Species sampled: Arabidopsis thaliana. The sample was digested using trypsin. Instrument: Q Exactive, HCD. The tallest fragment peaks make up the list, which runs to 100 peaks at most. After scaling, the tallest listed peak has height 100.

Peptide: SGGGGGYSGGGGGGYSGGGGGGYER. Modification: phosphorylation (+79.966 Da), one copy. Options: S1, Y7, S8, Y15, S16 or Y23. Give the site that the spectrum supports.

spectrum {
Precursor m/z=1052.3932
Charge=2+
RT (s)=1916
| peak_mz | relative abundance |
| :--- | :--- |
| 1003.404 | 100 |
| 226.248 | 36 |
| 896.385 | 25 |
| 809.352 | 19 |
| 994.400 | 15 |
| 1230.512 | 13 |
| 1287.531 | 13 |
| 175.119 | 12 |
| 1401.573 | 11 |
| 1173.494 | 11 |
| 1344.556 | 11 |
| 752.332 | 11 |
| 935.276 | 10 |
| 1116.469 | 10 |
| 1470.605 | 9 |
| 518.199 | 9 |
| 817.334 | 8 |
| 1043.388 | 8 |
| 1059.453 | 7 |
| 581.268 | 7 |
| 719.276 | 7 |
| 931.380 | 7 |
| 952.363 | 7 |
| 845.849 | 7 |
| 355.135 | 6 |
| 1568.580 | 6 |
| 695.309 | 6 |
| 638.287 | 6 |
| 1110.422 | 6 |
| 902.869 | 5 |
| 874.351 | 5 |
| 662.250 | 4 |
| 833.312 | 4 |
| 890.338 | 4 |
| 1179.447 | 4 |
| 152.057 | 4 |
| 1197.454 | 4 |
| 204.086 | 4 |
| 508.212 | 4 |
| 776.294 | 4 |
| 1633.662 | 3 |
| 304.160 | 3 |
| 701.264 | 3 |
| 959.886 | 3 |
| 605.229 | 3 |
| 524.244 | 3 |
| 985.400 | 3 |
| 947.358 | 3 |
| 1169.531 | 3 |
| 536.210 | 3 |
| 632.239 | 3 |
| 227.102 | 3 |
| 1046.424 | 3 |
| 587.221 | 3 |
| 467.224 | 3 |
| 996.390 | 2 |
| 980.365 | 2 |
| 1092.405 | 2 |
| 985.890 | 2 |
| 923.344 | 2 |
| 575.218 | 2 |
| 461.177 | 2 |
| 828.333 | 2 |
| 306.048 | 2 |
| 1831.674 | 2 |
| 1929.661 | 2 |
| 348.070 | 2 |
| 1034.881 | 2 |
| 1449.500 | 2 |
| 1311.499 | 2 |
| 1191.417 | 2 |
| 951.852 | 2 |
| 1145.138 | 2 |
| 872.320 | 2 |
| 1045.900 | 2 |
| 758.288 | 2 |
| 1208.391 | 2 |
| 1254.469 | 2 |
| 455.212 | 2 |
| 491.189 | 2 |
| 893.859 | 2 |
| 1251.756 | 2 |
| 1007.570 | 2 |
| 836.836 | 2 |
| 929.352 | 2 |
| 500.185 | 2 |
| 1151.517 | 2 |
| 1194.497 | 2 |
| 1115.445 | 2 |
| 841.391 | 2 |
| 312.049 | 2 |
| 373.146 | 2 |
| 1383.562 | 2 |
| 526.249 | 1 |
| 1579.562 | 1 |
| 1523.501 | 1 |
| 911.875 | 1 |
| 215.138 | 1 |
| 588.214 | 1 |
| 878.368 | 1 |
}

Evidence: b7 at 536.210 and y18 at 1568.580. Fits S8. Does not fit Y7. Compatible with b7 at 536.210, y23²⁺ at 980.365 and y18 at 1568.580: S8. Not compatible: S1. Putting the modification on S8 matches y14 at 1230.512, y15 at 1287.531 and y17 at 1401.573; putting it on Y15 does not. The modified site is S8, giving SGGGGGYS(+79.97)GGGGGGYSGGGGGGYER.

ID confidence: secure, 99%
Fragment assignments: 175.119 [y1], 304.160 [y2], 355.135 [b6-H2O], 373.146 [b6], 467.224 [y3], 508.212 [a7], 518.199 [b7-H2O], 524.244 [y4], 536.210 [b7], 581.268 [y5], 605.229 [b8-H3PO4], 638.287 [y6], 662.250 [b9-H3PO4], 695.309 [y7], 719.276 [b10-H3PO4], 752.332 [y8], 776.294 [b11-H3PO4], 809.352 [y9], 817.334 [y19-H3PO4²⁺], 833.312 [b12-H3PO4], 845.849 [y20-H3PO4²⁺], 874.351 [y21-H3PO4²⁺], 878.368 [y10-H2O], 890.338 [b13-H3PO4], 896.385 [y10], 902.869 [y22-H3PO4²⁺], 923.344 [y21²⁺], 931.380 [y23-H3PO4²⁺], 947.358 [b14-H3PO4], 951.852 [y22²⁺], 959.886 [y24-H3PO4²⁺], 980.365 [y23²⁺], 1003.404 [parent-H3PO4²⁺], 1043.388 [parent-H2O²⁺], 1059.453 [y11], 1110.422 [b15-H3PO4], 1116.469 [y12], 1173.494 [y13], 1197.454 [b16-H3PO4], 1208.391 [b15], 1230.512 [y14], 1254.469 [b17-H3PO4], 1287.531 [y15], 1311.499 [b18-H3PO4], 1344.556 [y16], 1383.562 [y17-H2O], 1401.573 [y17], 1470.605 [y18-H3PO4], 1523.501 [b20], 1568.580 [y18], 1633.662 [y19-H3PO4], 1831.674 [b24-H3PO4], 1929.661 [b24]